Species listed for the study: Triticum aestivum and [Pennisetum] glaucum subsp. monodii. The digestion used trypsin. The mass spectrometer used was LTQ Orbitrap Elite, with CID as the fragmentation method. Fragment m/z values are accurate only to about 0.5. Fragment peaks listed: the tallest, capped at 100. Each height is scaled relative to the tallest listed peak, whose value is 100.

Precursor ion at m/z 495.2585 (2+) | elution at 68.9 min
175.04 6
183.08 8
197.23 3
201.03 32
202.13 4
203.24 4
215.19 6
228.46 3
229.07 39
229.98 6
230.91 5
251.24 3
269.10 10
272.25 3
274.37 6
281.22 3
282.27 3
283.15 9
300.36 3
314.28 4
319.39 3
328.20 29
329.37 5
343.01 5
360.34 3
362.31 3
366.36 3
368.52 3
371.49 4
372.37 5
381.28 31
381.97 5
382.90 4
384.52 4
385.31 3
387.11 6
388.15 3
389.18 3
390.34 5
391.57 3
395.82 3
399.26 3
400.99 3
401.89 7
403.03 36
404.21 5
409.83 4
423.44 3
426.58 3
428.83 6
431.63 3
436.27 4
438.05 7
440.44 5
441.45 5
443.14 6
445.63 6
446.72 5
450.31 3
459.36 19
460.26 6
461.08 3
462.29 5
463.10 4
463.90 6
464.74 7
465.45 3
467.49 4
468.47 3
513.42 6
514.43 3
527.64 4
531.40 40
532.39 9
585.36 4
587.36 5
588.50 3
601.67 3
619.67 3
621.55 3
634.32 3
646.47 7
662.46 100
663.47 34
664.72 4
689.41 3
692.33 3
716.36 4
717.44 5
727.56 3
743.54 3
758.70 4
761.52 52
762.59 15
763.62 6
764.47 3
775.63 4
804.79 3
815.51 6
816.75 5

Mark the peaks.
274.37 is y2, 403.03 is y3, 531.40 is y4, 662.46 is y5, 761.52 is y6, 381.28 is y6 2+, 229.07 is b2, 328.20 is b3, 459.36 is b4, 587.36 is b5, 716.36 is b6, 815.51 is b7, 201.03 is a2, 404.21 is y3 isotope, 460.26 is b4 isotope, 532.39 is y4 isotope, 663.47 is y5 isotope, 762.59 is y6 isotope

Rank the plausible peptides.
DLVMQEVR
Match probability: 99%
Not ruled out: none found

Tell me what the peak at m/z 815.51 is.
The ion b7 accounts for m/z 815.51: the first 7 residues (DLVMQEV), charge 1+.

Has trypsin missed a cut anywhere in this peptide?
No missed sites.

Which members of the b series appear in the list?
b2, b3, b4, b5, b6 and b7.

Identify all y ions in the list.
y2, y3, y4, y5 and y6.